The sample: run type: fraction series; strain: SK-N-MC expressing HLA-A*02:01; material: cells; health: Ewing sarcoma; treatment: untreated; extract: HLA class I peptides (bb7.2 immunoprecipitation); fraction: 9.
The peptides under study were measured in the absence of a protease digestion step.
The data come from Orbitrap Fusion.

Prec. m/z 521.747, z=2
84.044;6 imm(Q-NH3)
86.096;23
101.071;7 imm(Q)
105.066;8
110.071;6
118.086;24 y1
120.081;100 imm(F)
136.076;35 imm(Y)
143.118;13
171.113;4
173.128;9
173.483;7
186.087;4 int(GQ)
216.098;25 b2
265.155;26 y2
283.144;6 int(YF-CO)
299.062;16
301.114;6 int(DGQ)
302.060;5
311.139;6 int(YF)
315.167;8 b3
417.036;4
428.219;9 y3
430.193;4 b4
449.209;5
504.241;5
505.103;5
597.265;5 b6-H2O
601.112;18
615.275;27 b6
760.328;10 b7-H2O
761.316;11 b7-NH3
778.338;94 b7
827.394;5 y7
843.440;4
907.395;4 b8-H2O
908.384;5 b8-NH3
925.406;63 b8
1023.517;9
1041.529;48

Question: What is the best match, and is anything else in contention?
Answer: SQVDGQYFV
Confidence: very high

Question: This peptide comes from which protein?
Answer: ATP-dependent RNA helicase SUPV3L1, mitochondrial (SUPV3L1, Q8IYB8), residues 540 to 548.

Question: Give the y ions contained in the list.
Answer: y1, y2, y3 and y7.